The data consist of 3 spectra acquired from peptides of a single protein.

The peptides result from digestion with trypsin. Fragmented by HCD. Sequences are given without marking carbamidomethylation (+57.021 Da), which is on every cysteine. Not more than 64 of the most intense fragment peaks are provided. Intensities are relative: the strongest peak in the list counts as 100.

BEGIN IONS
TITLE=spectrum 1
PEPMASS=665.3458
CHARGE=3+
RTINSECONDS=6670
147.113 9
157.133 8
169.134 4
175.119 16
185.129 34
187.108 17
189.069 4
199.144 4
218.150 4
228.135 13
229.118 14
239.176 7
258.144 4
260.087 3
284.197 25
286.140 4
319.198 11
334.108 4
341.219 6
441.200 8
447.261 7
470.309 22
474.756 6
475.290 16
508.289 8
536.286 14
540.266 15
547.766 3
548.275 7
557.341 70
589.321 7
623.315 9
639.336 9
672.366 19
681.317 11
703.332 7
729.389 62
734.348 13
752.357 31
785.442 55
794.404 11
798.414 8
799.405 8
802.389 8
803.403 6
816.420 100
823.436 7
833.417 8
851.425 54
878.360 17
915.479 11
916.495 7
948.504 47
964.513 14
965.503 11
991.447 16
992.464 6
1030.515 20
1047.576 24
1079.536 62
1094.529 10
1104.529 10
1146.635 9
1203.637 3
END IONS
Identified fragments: {"y1": 175.119, "int(VS)": 187.108, "int(VV)": 199.144, "int(EV)": 229.118, "a3": 258.144, "int(SGD)": 260.087, "b3": 286.140, "y4": 470.309, "a5": 508.289, "b5": 536.286, "b10++": 540.266, "y5": 557.341, "b6": 623.315, "y6": 672.366, "y7": 729.389, "b7-H2O": 734.348, "b7": 752.357, "b16-H2O++": 802.389, "y8": 816.420, "a8": 823.436, "b8-H2O": 833.417, "b8": 851.425, "b9": 964.513, "y10": 1030.515, "b10": 1079.536}
Candidate peptides:
1. DGILHSEVIDVSGDSPVVR (0.98)
Probably mixed in: LAVVYPVDEVVK/2 at m/z 665.88, with y1 147.113, b2 185.129, b3 284.197, y5 589.321, y7 785.442, y8 948.504, y9 1047.576, y10 1146.635

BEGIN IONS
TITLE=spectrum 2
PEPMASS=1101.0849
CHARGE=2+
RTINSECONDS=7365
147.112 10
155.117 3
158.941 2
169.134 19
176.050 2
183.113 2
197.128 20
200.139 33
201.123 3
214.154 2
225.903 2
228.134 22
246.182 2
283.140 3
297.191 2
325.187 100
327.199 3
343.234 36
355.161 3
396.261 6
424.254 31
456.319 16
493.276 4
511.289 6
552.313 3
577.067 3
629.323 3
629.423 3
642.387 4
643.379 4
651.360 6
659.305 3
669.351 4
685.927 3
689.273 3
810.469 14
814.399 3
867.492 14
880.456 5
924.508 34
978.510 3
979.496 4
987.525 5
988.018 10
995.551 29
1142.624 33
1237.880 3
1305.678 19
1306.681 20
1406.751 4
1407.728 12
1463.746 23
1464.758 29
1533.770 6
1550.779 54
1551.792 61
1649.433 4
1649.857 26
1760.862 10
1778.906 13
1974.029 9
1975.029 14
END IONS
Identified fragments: {"y1": 147.112, "int(PV-CO)": 169.134, "int(PV)": 197.128, "a2": 200.139, "b2": 228.134, "y2": 246.182, "int(AGGP)": 283.140, "a3": 297.191, "b3": 325.187, "y3": 343.234, "int(PAGE)": 355.161, "a4": 396.261, "b4": 424.254, "y4": 456.319, "int(PVQVS)": 511.289, "b5": 552.313, "y6": 642.387, "y8": 810.469, "y9": 867.492, "y18-H2O++": 880.456, "y10": 924.508, "y11-NH3": 978.510, "y20++": 987.525, "y20++ 13C": 988.018, "y11": 995.551, "y12": 1142.624, "y13": 1305.678, "y13 13C": 1306.681, "y15": 1463.746, "y15 13C": 1464.758, "y16-NH3": 1533.770, "y16": 1550.779, "y16 13C": 1551.792, "y17": 1649.857, "y18-NH3": 1760.862, "y20": 1974.029, "y20 13C": 1975.029}
Candidate peptides:
1. NIPVQVSGTYFAGGPAGELPVK (0.99)

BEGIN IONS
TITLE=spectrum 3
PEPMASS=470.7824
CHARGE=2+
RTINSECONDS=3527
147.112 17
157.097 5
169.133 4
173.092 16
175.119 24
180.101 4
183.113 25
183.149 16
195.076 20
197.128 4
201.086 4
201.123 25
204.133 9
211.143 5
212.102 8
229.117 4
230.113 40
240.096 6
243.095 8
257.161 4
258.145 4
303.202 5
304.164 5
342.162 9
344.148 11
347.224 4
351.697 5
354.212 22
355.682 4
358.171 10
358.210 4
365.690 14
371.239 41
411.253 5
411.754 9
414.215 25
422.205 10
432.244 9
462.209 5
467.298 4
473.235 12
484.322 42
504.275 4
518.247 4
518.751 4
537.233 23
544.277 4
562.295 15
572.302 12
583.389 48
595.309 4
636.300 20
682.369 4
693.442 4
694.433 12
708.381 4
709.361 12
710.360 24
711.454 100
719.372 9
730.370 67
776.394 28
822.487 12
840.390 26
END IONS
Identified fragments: {"y1": 175.119, "b2-H2O": 212.102, "b2": 230.113, "y2-NH3": 257.161, "y3-NH3": 354.212, "b3": 358.171, "y3": 371.239, "y4-NH3": 467.298, "y4": 484.322, "y5": 583.389, "y6": 711.454, "y7-NH3": 822.487}
Candidate peptides:
1. TQQVLPVR (0.99)

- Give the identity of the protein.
  Putative lipoprotein (Bd0296, Q6MR05, Bdellovibrio bacteriovorus).